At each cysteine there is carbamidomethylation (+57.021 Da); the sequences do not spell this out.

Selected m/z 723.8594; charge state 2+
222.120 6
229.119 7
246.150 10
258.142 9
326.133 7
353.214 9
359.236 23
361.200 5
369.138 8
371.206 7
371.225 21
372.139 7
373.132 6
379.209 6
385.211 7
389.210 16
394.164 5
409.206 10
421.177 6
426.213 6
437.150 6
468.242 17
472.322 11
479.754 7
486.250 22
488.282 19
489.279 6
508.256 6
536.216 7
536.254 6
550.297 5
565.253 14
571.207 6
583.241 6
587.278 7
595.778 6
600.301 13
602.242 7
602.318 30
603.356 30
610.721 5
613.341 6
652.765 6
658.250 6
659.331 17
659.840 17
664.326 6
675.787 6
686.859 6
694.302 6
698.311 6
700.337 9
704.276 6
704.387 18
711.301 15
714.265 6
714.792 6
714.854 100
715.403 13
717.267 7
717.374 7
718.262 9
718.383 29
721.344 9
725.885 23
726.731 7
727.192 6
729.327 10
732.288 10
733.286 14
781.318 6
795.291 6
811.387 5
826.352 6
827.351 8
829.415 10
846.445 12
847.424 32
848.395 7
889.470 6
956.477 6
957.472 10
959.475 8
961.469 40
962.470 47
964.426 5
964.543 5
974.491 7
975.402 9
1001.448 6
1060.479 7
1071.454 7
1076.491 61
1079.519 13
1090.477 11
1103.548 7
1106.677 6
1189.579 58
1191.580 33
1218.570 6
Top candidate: EKLDNEDMIIAR
Conf.: almost certain
Formula: C60H103N17O22S; Theoretical neutral mass: 1445.7184 Da; Cleavages seen: 10 of 11
Ion assignments:
* 246.150 = y2
* 258.142 = b2
* 353.214 = b3-H2O
* 359.236 = y3
* 371.225 = b3
* 468.242 = b4-H2O
* 472.322 = y4
* 486.250 = b4
* 600.301 = b5
* 603.356 = y5
* 659.331 = y11^2
* 714.854 = parent-H2O^2
* 718.383 = y6
* 729.327 = b6
* 826.352 = b7-H2O
* 829.415 = y7-H2O
* 847.424 = y7
* 961.469 = y8
* 962.470 = y8 M+1
* 975.402 = b8
* 1071.454 = b9-NH3
* 1076.491 = y9
* 1189.579 = y10
Likely interfering peptide: EVDEQMLNVQNK (2+, m/z 723.84): y3 389.210, y5 602.318, y6 715.403, y7 846.445, y10 1218.570

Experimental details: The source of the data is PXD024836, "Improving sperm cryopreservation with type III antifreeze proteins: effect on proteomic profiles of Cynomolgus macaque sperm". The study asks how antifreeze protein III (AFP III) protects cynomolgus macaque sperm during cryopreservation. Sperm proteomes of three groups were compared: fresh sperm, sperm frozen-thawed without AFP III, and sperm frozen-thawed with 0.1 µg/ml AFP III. Protein digestion was performed with trypsin. The instrument in this experiment was timsTOF Pro.